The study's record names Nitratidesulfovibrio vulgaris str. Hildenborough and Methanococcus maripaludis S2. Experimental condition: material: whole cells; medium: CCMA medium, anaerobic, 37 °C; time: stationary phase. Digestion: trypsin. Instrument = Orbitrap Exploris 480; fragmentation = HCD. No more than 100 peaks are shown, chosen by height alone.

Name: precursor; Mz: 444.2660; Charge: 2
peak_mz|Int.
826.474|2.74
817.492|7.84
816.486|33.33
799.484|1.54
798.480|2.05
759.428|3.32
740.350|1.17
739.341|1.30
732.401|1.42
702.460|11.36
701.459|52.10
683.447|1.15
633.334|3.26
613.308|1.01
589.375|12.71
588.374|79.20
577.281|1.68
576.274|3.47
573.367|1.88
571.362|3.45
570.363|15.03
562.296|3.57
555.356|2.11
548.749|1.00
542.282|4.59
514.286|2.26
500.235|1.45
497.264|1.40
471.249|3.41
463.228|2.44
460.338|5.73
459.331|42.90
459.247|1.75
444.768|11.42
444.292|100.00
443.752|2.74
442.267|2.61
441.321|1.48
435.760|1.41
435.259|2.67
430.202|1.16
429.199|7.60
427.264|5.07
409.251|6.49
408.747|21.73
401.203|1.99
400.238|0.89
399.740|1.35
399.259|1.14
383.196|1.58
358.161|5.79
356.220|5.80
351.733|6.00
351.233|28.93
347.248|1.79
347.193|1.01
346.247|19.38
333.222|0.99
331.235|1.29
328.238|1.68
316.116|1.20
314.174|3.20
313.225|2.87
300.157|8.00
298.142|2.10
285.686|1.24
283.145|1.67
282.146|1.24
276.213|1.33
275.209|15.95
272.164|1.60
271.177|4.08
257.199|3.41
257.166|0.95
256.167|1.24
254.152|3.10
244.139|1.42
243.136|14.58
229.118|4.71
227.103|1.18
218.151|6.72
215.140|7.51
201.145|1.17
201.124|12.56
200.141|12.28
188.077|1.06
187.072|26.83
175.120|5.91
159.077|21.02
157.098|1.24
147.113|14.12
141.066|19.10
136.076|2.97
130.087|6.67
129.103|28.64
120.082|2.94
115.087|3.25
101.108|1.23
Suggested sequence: ADIELAKK
ID confidence: confident, 99%
Next best: none close
Modified residues: none | Precursor mass error: +5.7 ppm | Bond coverage: 7 of 7 | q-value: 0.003 | From protein: Amino acid ABC transporter, periplasmic amino acid-binding protein (DVU_0966, Q72DG3) | Residues: 23-30 | Order not shown by the fragments: none
Identified fragments:
  101.108 immonium K
  129.103 y1-H2O
  130.087 y1-NH3
  147.113 y1
  159.077 a2
  187.072 b2
  188.077 b2 isotope
  200.141 internal AK
  201.124 internal DI-CO
  201.145 internal AK isotope
  215.140 internal IE-CO
  229.118 internal DI
  243.136 internal IE
  244.139 internal IE isotope
  257.199 y2-H2O
  272.164 a3
  275.209 y2
  276.213 y2 isotope
  282.146 b3-H2O
  285.686 y5-H2O(2+)
  300.157 b3
  313.225 internal LAK
  314.174 internal ELA
  328.238 y3-H2O
  346.247 y3
  347.248 y3 isotope
  351.233 y6(2+)
  351.733 y6(2+) isotope
  356.220 internal IEL
  358.161 internal DIE
  399.740 y7-H2O(2+)
  400.238 y7-H2O(2+) isotope
  401.203 a4
  408.747 y7(2+)
  409.251 y7(2+) isotope
  429.199 b4
  430.202 b4 isotope
  435.259 p-H2O(2+)
  435.760 p-H2O(2+) isotope
  441.321 y4-H2O
  442.267 internal ELAK
  459.331 y4
  460.338 y4 isotope
  471.249 internal DIEL
  514.286 a5
  542.282 b5
  570.363 y5-H2O
  571.362 y5-H2O isotope
  588.374 y5
  589.375 y5 isotope
  683.447 y6-H2O
  701.459 y6
  702.460 y6 isotope
  798.480 y7-H2O
  799.484 y7-H2O isotope
  816.486 y7
  817.492 y7 isotope